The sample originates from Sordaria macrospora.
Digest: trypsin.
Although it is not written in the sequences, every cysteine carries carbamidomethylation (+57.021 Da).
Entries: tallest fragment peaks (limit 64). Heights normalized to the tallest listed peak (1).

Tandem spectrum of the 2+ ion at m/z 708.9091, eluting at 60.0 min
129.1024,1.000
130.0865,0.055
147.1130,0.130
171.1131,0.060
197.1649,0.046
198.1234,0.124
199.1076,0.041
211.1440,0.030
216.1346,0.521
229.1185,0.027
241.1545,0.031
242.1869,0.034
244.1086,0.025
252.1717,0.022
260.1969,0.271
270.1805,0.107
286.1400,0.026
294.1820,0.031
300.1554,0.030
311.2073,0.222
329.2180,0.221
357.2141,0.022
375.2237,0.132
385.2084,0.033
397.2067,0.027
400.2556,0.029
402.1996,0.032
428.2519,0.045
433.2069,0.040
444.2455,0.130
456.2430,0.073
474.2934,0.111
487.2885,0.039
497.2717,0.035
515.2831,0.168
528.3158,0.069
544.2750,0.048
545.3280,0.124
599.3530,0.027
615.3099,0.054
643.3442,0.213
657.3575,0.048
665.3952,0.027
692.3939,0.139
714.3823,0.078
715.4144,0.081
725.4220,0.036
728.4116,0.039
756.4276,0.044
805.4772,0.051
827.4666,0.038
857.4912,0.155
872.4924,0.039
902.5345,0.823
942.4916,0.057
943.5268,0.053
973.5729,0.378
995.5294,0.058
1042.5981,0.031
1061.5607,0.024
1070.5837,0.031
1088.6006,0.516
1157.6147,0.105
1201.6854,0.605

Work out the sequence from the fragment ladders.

In neutral form, the 2+ precursor at m/z 708.9091 has a mass of 1415.804 Da.

y series from the C-terminal end, starting value H2O + H+ (19.018):
y1 147.1130: +128.0952 = K
y2 260.1969: +113.0839 = L/I
y3 375.2237: +115.0268 = D
y4 474.2934: +99.0697 = V
y5 545.3280: +71.0346 = A
y6 692.3939: +147.0659 = F
y7 805.4772: +113.0833 = L/I
y8 902.5345: +97.0573 = P
y9 973.5729: +71.0384 = A
y10 1088.6006: +115.0277 = D
y11 1201.6854: +113.0848 = L/I
Beyond the last y ion, up to the whole peptide (MH+): 215.13 = a gap, perhaps K + S

Beginning at a proton (1.007), read the b ions from the N-terminus:
b2 216.1346: +215.1273 = a gap, perhaps K + S
b3 329.2180: +113.0834 = L/I
b4 444.2455: +115.0275 = D
b5 515.2831: +71.0376 = A
b7 725.4220: +210.1389 = a gap, perhaps L/I + P
b8 872.4924: +147.0704 = F
b9 943.5268: +71.0344 = A
b10 1042.5981: +99.0713 = V
b11 1157.6147: +115.0166 = D
MH+ minus water minus the last b ion: 241.19 = a gap, perhaps K + L/I

Result: (215.1273 Da)LDAPLFAVDLK, incomplete where a mass is shown. Leu and Ile weigh the same, so both are written L.

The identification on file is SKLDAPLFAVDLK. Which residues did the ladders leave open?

The gap of 215.1273 is SK, calculated 215.127.
Whole peptide: calculated 1415.802 Da, measured 1415.804.

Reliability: 0.99
Assignments: y1-H2O (129.1024), y1-NH3 (130.0865), y1 (147.1130), internal-AV (171.1131), b2-H2O (198.1234), b2-NH3 (199.1076), internal-PL (211.1440), b2 (216.1346), internal-LD (229.1185), y2-H2O (242.1869), y2 (260.1969), internal-AVD (286.1400), internal-LDA (300.1554), b3-H2O (311.2073), b3 (329.2180), y3-H2O (357.2141), y3 (375.2237), internal-LDAP (397.2067), internal-KLDA (428.2519), internal-FAVD (433.2069), b4 (444.2455), y4 (474.2934), y9(2+) (487.2885), b5-H2O (497.2717), b5 (515.2831), internal-PLFAV (528.3158), y5 (545.3280), internal-PLFAVD (643.3442), y12(2+) (665.3952), y6 (692.3939), b7 (725.4220), y7 (805.4772), b8 (872.4924), y8 (902.5345), b9 (943.5268), y9 (973.5729), b10 (1042.5981), y10-H2O (1070.5837), y10 (1088.6006), b11 (1157.6147), y11 (1201.6854)